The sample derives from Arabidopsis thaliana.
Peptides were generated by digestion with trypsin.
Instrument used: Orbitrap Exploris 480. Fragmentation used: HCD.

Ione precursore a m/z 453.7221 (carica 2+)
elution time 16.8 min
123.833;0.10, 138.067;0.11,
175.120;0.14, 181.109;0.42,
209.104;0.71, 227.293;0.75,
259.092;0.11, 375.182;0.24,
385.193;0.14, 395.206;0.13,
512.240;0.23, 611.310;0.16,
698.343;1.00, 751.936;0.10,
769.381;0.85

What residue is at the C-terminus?
R (arginine).

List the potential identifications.
HASVHPCR, probability 99%

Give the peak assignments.
* 175.120 = y1
* 181.109 = a2
* 209.104 = b2
* 375.182 = y3
* 385.193 = y7^2
* 395.206 = b4
* 512.240 = y4
* 611.310 = y5
* 698.343 = y6
* 769.381 = y7

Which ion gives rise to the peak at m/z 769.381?
m/z 769.381 = y7; the last 7 residues (ASVHPCR), charge 1+.

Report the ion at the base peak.
m/z 698.343 is assigned as y6, that is, the last 6 residues (SVHPCR), charge 1+.